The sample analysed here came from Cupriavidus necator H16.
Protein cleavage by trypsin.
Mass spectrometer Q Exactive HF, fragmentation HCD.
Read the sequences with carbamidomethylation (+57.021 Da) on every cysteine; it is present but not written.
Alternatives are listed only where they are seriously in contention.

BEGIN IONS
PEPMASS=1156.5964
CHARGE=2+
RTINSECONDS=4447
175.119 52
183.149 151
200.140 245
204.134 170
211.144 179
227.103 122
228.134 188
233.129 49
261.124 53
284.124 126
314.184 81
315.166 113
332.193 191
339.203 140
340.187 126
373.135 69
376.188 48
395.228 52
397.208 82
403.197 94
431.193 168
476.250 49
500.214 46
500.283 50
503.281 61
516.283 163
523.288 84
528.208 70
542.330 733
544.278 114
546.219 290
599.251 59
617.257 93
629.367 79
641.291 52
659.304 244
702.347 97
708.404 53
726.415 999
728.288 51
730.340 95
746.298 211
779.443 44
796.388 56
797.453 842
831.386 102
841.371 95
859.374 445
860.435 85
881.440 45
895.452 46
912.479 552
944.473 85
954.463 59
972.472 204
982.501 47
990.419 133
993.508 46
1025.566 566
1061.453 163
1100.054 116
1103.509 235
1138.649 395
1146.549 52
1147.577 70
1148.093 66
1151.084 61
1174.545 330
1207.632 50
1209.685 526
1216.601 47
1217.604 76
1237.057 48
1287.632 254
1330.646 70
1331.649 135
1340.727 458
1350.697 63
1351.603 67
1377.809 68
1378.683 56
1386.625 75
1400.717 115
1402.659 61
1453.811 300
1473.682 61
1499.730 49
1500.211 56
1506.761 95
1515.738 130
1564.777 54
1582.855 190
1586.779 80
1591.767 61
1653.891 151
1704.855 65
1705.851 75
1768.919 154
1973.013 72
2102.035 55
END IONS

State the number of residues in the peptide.
The peptide has 22 residues.

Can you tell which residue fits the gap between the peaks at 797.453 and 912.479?
The observed gap, 115.026, agrees with the residue mass of aspartate (D), 115.027.

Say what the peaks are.
183.149 (a2), 204.134 (y2), 211.144 (b2), 227.103 (int. PE), 284.124 (int. PEG), 314.184 (y3-H2O), 315.166 (y3-NH3), 332.193 (y3), 339.203 (int. PLQ), 340.187 (b3), 395.228 (int. PSPL), 397.208 (b4), 431.193 (int. PEGF), 516.283 (a5), 523.288 (int. PSPLQ), 542.330 (y5), 544.278 (b5), 546.219 (int. PEGFD), 617.257 (int. PEGFDA), 629.367 (y6), 641.291 (b6-H2O), 659.304 (b6), 702.347 (a7), 708.404 (y7-H2O), 726.415 (y7), 730.340 (b7), 779.443 (y8-H2O), 797.453 (y8), 841.371 (b8-H2O), 895.452 (y9-NH3), 912.479 (y9), 944.473 (a9), 954.463 (b9-H2O), 972.472 (b9), 1025.566 (y10), 1100.054 (y21²⁺), 1103.509 (b10), 1138.649 (y11), 1146.549 (a11), 1148.093 (prec-NH3²⁺), 1174.545 (b11), 1209.685 (y12), 1287.632 (b12), 1340.727 (y13), 1400.717 (b13), 1453.811 (y14), 1515.738 (b14), 1582.855 (y15), 1586.779 (b15), 1653.891 (y16), 1768.919 (y17), 1973.013 (y19), 2102.035 (y20)

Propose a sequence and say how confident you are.
LPEGFDAELMALLDAPSPLQGK (99%)

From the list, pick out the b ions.
b2, b3, b4, b5, b6, b7, b9, b10, b11, b12, b13, b14 and b15.

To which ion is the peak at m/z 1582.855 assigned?
Assignment for m/z 1582.855: y15, i.e. the last 15 residues (ELMALLDAPSPLQGK), charge 1+.

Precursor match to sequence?
The deviation from the calculated m/z of 1156.5958 is +0.5 ppm.